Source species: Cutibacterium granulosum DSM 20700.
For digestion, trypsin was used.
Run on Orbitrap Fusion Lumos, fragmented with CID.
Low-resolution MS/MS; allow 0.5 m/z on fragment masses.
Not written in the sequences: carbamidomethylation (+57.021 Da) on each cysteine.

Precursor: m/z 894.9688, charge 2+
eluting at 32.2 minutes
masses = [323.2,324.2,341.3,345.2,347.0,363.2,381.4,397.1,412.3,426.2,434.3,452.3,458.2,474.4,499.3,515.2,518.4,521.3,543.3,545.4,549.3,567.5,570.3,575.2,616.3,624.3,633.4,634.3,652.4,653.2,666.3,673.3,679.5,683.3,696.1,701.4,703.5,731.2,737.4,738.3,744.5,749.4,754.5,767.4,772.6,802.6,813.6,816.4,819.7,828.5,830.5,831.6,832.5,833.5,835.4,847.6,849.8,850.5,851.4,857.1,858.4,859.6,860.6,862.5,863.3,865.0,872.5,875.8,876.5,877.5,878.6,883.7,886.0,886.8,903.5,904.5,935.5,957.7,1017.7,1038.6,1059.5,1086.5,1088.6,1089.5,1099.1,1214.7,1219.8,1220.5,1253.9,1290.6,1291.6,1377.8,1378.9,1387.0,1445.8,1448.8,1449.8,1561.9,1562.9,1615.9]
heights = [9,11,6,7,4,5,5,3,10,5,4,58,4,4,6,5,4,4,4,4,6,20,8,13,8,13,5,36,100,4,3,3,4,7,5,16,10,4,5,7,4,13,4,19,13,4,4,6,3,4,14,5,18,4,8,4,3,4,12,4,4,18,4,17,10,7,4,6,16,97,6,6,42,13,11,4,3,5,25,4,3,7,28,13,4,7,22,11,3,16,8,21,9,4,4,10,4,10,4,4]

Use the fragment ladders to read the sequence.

A precursor at m/z 894.9688 with charge 2+ means a neutral mass of 1787.923 Da.

Stepping through the y ions from the C-terminus, beginning from water plus a proton (19.018):
y? 345.2: +326.2 = a gap consistent with Y + Y
y? 474.4: +129.2 = E
y? 575.2: +100.8 = T
y? 703.5: +128.3 = K/Q
y? 832.5: +129.0 = E
y? 903.5: +71.0 = A
y? 1017.7: +114.2 = N
y? 1088.6: +70.9 = A
y? 1219.8: +131.2 = M
y? 1290.6: +70.8 = A
y? 1377.8: +87.2 = S
y? 1448.8: +71.0 = A
y? 1561.9: +113.1 = L/I
From the last y ion up to MH+: 227.0 = a mass that would fit A + R, or K/Q + V, or L/I + N

Take a proton (1.007) as the start and read the b series from the N-terminus:
b? 341.3: +340.3 = an open gap
b? 412.3: +71.0 = A
b? 499.3: +87.0 = S
b? 570.3: +71.0 = A
b? 701.4: +131.1 = M
b? 772.6: +71.2 = A
b? 957.7: +185.1 = a mass that would fit A + N, or G + K/Q
b? 1086.5: +128.8 = E
b? 1214.7: +128.2 = K/Q

These singly charged ions give only part of the sequence: <227.0>LASAMANAE(K/Q)TE<326.2>. I and L are not distinguished.

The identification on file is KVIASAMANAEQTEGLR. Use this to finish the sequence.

KV accounts for the 227.0 gap (calc. 227.163).
GLR accounts for the 326.2 gap (calc. 326.207).
Peptide mass: 1787.920 Da (calculated).

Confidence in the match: 0.99
What each peak is:
345.2 y3
474.4 y4
575.2 y5
703.5 y6
832.5 y7
903.5 y8
452.3 y8²⁺
1017.7 y9
1088.6 y10
1219.8 y11
1290.6 y12
1377.8 y13
1448.8 y14
1561.9 y15
341.3 b3
412.3 b4
499.3 b5
570.3 b6
701.4 b7
772.6 b8
957.7 b10
1086.5 b11
1214.7 b12
323.2 b3-H2O
324.2 b3-NH3
754.5 b8-H2O
886.0 p-H2O²⁺
833.5 y7 M+1
904.5 y8 M+1
1089.5 y10 M+1
1291.6 y12 M+1
1378.9 y13 M+1
1449.8 y14 M+1
1562.9 y15 M+1